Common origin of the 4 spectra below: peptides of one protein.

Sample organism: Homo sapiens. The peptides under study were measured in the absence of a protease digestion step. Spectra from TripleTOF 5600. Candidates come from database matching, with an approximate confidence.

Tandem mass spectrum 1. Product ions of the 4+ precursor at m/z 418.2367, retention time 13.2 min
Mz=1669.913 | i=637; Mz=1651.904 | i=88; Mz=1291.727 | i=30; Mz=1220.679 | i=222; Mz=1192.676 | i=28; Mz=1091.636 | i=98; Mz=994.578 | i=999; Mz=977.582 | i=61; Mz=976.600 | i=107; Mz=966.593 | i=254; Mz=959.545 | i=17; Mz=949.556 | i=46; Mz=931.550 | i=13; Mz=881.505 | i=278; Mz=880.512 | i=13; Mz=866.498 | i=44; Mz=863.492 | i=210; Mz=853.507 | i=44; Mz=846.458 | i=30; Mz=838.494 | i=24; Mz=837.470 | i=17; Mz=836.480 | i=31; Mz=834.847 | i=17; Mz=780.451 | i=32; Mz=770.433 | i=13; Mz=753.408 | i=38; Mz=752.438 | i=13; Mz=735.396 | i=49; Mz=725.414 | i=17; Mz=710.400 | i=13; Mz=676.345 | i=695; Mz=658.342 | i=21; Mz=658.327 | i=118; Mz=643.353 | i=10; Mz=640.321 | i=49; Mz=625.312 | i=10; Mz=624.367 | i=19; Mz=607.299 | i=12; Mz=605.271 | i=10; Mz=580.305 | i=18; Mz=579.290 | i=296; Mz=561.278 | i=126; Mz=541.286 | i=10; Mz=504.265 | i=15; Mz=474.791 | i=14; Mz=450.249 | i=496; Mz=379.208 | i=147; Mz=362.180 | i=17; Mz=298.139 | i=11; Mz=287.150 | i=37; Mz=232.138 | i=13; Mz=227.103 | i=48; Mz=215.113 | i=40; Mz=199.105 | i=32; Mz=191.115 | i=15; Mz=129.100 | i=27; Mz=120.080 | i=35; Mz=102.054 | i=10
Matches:
  KKYRGFTIPEAFRG 99%
Assigned peaks:
mz,ion
994.578,b8
676.345,y6
1669.913,precursor
450.249,y4
579.290,y5
881.505,b7
966.593,a8
1220.679,b10
863.492,b7-H2O
379.208,y3
561.278,y5-H2O
658.327,y6-H2O
976.600,b8-H2O
1091.636,b9
977.582,b8-NH3
227.103,internal PE
853.507,a7
215.113,y2-NH3
120.080,Imm-F
780.451,b6
199.105,internal PE-CO
1291.727,b11
1192.676,a10
129.100,b2²⁺
362.180,y3-NH3
232.138,y2
298.139,internal PEA
102.054,Imm-E

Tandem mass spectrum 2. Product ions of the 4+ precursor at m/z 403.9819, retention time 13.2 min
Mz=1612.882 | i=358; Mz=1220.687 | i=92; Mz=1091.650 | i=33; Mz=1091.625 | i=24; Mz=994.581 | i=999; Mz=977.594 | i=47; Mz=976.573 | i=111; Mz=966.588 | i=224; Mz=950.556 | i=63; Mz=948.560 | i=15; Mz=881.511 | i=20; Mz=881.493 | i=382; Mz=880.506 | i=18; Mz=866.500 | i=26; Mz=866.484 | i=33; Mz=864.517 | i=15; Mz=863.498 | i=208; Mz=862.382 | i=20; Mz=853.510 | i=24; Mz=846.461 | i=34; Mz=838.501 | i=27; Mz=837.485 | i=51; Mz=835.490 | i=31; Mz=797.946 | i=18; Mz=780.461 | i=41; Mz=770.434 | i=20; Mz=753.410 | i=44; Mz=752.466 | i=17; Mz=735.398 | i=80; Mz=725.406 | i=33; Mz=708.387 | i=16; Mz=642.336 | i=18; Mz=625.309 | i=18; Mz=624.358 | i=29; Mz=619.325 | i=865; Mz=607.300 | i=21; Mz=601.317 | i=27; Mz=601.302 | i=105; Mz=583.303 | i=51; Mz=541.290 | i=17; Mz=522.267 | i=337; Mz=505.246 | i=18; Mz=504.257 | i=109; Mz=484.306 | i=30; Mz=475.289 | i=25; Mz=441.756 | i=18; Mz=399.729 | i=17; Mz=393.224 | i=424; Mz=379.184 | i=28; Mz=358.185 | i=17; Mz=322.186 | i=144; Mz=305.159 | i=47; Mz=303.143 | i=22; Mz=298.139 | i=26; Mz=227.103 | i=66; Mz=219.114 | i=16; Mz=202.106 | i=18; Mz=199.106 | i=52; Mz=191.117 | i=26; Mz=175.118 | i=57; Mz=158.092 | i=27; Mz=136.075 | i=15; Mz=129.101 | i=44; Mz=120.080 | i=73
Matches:
  KKYRGFTIPEAFR 99%
Assigned peaks:
mz,ion
994.581,b8
619.325,y5
393.224,y3
881.493,b7
1612.882,precursor
522.267,y4
966.588,a8
863.498,b7-H2O
322.186,y2
976.573,b8-H2O
504.257,y4-H2O
601.302,y5-H2O
1220.687,b10
120.080,Imm-F
227.103,internal PE
175.118,y1
199.106,internal PE-CO
305.159,y2-NH3
129.101,b2²⁺
780.461,b6
158.092,y1-NH3
191.117,internal AF-CO
298.139,internal PEA
853.510,a7
1091.625,b9
505.246,y4-NH3
399.729,precursor-NH3⁴⁺
358.185,y6-NH3²⁺
219.114,internal AF
136.075,Imm-Y

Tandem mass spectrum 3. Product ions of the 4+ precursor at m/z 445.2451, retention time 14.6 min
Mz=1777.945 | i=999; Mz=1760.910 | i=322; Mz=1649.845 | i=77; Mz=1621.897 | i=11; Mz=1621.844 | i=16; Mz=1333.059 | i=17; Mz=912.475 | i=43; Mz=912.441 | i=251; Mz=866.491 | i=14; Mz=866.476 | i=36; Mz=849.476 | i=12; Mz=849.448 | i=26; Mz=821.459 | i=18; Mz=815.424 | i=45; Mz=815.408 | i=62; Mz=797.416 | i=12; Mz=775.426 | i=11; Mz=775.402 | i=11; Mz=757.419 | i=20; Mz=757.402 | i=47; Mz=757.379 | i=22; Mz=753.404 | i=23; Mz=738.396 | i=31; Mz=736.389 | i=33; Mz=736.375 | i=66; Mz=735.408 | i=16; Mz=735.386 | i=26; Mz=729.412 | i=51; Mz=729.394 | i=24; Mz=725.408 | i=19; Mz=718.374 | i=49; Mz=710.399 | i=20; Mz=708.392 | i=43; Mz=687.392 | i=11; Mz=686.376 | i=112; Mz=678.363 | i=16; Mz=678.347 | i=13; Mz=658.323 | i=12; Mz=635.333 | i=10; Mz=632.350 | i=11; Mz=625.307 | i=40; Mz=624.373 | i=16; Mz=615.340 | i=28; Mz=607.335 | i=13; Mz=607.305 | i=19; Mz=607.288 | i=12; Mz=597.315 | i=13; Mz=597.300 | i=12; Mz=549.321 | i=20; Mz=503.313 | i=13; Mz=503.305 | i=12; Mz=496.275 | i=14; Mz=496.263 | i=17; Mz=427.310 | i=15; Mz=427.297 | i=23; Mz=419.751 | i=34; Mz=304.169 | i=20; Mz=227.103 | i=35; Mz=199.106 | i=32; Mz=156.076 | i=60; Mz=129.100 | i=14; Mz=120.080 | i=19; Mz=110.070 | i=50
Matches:
  KYRGFTIPEAFRGVH 99%
Assigned peaks:
mz,ion
1777.945,precursor
686.376,y6
1649.845,y14
736.375,b6-NH3
815.408,y7
156.076,y1
110.070,Imm-H
912.475,y8
615.340,y5
735.386,b6-H2O
849.448,b7-NH3
753.404,b6
725.408,b12-NH3²⁺
120.080,Imm-F
496.263,y13³⁺
866.491,b7
658.323,internal PEAFRG
797.416,y7-H2O
635.333,b5-NH3

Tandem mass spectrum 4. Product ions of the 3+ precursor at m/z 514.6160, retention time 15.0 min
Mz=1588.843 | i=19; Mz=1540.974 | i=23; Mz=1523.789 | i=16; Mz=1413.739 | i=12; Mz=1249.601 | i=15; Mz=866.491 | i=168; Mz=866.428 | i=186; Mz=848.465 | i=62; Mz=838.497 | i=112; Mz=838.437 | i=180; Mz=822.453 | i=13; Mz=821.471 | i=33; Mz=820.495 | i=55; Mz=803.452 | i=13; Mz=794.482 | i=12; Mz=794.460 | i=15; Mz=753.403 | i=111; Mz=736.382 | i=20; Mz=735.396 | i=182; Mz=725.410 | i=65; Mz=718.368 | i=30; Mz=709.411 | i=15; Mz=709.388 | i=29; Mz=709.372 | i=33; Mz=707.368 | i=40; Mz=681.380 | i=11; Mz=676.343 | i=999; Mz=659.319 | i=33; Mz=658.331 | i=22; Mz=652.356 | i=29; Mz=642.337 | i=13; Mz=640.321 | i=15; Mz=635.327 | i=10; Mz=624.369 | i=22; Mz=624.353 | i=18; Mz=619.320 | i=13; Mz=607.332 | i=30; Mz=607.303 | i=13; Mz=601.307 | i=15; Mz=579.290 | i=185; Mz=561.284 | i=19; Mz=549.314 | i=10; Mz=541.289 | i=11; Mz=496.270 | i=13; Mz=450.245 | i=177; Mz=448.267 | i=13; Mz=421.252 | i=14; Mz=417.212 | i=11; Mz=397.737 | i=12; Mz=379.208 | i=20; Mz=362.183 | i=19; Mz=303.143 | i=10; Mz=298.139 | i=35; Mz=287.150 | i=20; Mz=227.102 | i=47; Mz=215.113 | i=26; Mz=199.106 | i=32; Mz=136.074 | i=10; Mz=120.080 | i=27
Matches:
  KYRGFTIPEAFRG 99%
Assigned peaks:
mz,ion
676.343,y6
579.290,y5
735.396,b6-H2O
450.245,y4
866.491,b7
838.497,a7
753.403,b6
725.410,a6
227.102,internal PE
707.368,y12²⁺
298.139,internal PEA
659.319,y6-NH3
199.106,internal PE-CO
652.356,b5
120.080,Imm-F
215.113,y2-NH3
624.369,a5
658.331,y6-H2O
379.208,y3
736.382,b6-NH3
362.183,y3-NH3
561.284,y5-H2O
601.307,internal PEAFR
448.267,b3
1413.739,y12
635.327,b5-NH3
136.074,Imm-Y

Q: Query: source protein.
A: Chloride intracellular channel protein 1 (CLIC1, O00299).

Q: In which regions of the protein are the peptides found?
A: KKYRGFTIPEAFR (192-204), KKYRGFTIPEAFRG (192-205), KYRGFTIPEAFRG (193-205), KYRGFTIPEAFRGVH (193-207).

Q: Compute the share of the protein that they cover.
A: Coverage 7% (16/241 residues).